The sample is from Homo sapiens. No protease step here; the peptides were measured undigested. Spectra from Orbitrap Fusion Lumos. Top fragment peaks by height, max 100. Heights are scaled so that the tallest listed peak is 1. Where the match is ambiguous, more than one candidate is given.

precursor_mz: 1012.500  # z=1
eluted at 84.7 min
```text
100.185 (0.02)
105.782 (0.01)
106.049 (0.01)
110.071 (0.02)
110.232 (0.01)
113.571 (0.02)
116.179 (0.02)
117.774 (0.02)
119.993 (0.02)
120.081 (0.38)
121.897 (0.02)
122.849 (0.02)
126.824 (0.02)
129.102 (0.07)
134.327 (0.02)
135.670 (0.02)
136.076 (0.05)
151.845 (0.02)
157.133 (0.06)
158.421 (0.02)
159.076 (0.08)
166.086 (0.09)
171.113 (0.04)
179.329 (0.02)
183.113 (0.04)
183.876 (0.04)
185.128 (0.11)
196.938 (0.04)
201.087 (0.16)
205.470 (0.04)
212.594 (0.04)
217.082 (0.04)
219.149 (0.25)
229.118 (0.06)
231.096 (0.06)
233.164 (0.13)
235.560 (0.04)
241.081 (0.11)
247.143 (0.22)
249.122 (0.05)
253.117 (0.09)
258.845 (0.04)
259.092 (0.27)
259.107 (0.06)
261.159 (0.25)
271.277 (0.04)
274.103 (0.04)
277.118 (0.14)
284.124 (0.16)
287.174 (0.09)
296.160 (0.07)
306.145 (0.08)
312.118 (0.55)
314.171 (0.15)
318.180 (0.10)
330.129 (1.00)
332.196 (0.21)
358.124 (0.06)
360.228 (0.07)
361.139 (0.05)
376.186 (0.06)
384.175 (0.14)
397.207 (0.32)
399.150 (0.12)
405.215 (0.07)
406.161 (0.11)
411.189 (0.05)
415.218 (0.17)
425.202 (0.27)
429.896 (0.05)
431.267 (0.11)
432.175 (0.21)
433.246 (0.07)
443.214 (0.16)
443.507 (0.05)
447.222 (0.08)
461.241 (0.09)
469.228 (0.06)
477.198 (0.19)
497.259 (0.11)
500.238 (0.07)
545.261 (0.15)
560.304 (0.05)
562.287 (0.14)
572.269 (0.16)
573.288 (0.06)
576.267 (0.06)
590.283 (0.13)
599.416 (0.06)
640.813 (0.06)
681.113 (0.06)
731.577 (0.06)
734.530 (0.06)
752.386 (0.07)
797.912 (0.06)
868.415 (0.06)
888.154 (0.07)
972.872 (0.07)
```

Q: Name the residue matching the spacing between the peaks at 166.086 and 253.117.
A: That is a gap of 87.031, so it matches serine (S) (residue mass 87.032).

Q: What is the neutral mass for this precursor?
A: Neutral mass: 1011.493 Da; formula: (m/z − 1.00728) × 1.

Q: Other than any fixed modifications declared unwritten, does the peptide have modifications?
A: None to report.

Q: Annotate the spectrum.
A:
- 166.086: y(1) +F
- 253.117: y(2) +S
- 259.092: b(2) +EE
- 330.129: b(3) +A
- 443.214: b(4) +L
- 590.283: b(5) +F
- 306.145: y(3)-H2O
- 405.215: y(4)-H2O
- 425.202: b(4)-H2O
- 572.269: b(5)-H2O
- 231.096: a(2)
- 415.218: a(4)
- 562.287: a(5)
- 296.160: internal-EAL-H2O
- 314.171: internal-EAL
- 318.180: internal-FVA
- 332.196: internal-ALF
- 360.228: internal-LFV
- 431.267: internal-ALFV
- 461.241: internal-EALF
- 120.081: imm. F

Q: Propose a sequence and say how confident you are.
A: EEALFVASF
Assignment confidence: 99%

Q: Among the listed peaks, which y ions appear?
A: y1 and y2.

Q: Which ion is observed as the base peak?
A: m/z 330.129 = b(3); the first 3 residues (EEA), charge 1+.